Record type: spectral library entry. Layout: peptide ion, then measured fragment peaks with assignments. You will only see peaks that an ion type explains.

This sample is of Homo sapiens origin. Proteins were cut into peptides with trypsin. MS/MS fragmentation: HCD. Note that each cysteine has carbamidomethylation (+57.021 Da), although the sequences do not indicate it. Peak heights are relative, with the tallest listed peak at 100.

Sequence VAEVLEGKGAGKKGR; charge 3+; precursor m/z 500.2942
102.055 : 32 E immonium
143.118 : 89 a2
171.113 : 93 b2
175.118 : 31 y1
186.124 : 14 int GK
201.087 : 38 int AE
201.123 : 27 int EV-CO
229.118 : 14 int EV
300.155 : 63 b3
401.253 : 13 y8++
429.766 : 60 y9++
485.283 : 43 y10-H2O++
494.290 : 53 y10++
545.355 : 10 y5
550.831 : 100 y11++
600.367 : 62 y12++
655.880 : 31 y13-H2O++
664.887 : 79 y13++
673.408 : 67 y7
700.403 : 68 y14++
858.526 : 53 y9
987.562 : 14 y10
Match confidence: 99%

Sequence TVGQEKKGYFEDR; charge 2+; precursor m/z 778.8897
101.071 : 20 Q immonium
173.129 : 100 a2
175.119 : 81 y1
186.087 : 15 int GQ
201.123 : 60 b2
290.145 : 29 y2
678.828 : 81 y11++
786.340 : 93 y6
914.426 : 74 y7
1042.522 : 24 y8
1171.567 : 22 y9
Match confidence: 99%

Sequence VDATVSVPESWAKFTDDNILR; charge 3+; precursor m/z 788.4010
173.129 : 13 int TV-CO
175.118 : 20 y1
187.107 : 28 a2
201.123 : 11 int TV
215.102 : 52 b2
227.102 : 9 int PE
286.140 : 13 b3
314.135 : 12 int PES
369.176 : 34 b4-H2O
387.185 : 8 b4
515.329 : 13 y4
630.352 : 23 y5
733.382 : 10 y12++
846.424 : 100 y7
939.463 : 21 y16++
939.969 : 27 y16++ 13C
988.999 : 8 y17++
993.490 : 34 y8
1121.592 : 22 y9
1192.620 : 21 y10
1691.801 : 24 y14
Match confidence: 99%

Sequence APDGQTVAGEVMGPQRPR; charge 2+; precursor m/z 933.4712
175.120 : 5 y1
213.088 : 8 int PD
269.125 : 3 int GQT-H2O
270.110 : 4 int PDG
272.173 : 19 y2
284.125 : 4 b3
287.137 : 9 int GQT
398.168 : 15 int PDGQ
469.207 : 4 b5
636.361 : 5 y5-NH3
651.312 : 4 b7-H2O
693.381 : 16 y6-NH3
710.411 : 7 y6
782.909 : 5 y15-H2O++
791.913 : 100 y15++
824.425 : 11 y7-NH3
840.911 : 10 y16-NH3++
849.428 : 18 y16++
923.485 : 8 y8-NH3
924.474 : 11 precursor-H2O++
924.968 : 14 precursor-NH3++
940.520 : 12 y8
1109.557 : 15 y10-NH3
1126.592 : 7 y10
1180.593 : 19 y11-NH3
1197.631 : 6 y11
1279.665 : 4 y12-NH3
1380.710 : 6 y13-NH3
Match confidence: 99%

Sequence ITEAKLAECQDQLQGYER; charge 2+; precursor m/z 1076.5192
175.118 : 32 y1
200.139 : 40 int AK
215.138 : 40 b2
326.171 : 41 b3-H2O
344.180 : 22 b3
415.217 : 21 b4
524.242 : 50 y4
543.314 : 33 b5
638.385 : 40 b6-H2O
652.302 : 39 y5
656.392 : 52 b6
727.439 : 12 b7
765.379 : 12 y6
869.403 : 38 y14++
893.440 : 58 y7
1008.458 : 14 y8
1019.962 : 11 y17++
1136.518 : 15 y9
1296.538 : 56 y10
1425.584 : 50 y11
1496.638 : 100 y12
1609.722 : 72 y13
Match confidence: 99%

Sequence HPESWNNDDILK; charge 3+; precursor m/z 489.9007
110.072 : 56 H immonium
129.102 : 35 y1-H2O
130.086 : 44 y1-NH3
147.113 : 64 y1
159.091 : 87 W immonium
199.180 : 38 int IL-CO
227.102 : 9 int PE
227.175 : 7 int IL
235.119 : 100 b2
242.186 : 7 y2-H2O
260.196 : 55 y2
314.134 : 18 int PES
344.143 : 8 int DDI
345.104 : 16 int NDD
346.150 : 84 b3-H2O
364.160 : 9 b3
373.280 : 18 y3
415.173 : 16 int WNN
433.181 : 34 b7++
451.196 : 46 b4
603.335 : 26 y5
637.278 : 7 b5
700.345 : 17 y6-NH3
717.384 : 39 y6
814.392 : 18 y7-NH3
Match confidence: 99%